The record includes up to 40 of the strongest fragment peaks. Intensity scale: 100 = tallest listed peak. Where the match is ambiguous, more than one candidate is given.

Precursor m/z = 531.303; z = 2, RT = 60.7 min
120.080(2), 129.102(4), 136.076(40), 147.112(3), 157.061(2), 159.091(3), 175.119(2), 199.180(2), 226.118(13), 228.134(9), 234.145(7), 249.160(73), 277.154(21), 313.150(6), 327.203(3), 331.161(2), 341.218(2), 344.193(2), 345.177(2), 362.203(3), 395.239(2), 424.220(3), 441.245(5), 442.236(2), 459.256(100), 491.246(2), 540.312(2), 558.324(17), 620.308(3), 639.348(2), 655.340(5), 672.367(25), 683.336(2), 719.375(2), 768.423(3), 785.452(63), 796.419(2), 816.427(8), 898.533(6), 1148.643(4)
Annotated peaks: 459.256 is y4, 249.160 is a2, 785.452 is y7, 136.076 is Y immonium, 672.367 is y6, 277.154 is b2, 558.324 is y5, 226.118 is internal PQ, 228.134 is internal IN, 234.145 is y2, 313.150 is internal PQS, 898.533 is y8, 441.245 is y4-H2O, 655.340 is y6-NH3, 129.102 is y1-H2O, 327.203 is internal INV, 768.423 is y7-NH3, 147.112 is y1, 362.203 is y3, 345.177 is y3-NH3, 341.218 is internal IIN, 344.193 is y3-H2O, 540.312 is y5-H2O
Candidate: YIINVPQSK (confidence 0.99)
Chemical formula: C49H80N12O14 | Calculated monoisotopic mass: 1060.5917 Da | Intensity explained: 90% | Bonds covered: 8 of 8 | From protein: Uncharacterized protein (g.10496, A0A1B6FNT3) | Residues: 360-368 | Precursor neutral mass: 1060.591 Da | Residues whose order the peaks leave open: none

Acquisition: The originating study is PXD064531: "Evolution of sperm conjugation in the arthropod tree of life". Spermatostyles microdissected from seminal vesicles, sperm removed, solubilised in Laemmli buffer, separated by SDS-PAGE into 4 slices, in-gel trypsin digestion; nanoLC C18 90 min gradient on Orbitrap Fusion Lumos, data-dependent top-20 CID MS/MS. Experimental condition: organism: Cuerna striata; material: spermatostyles (pooled from several males); extract: SDS-PAGE gel slice, in-gel tryptic digest; fraction: gel slice 2. Proteins were cut into peptides with trypsin. Mass spectrometer: Orbitrap Fusion Lumos.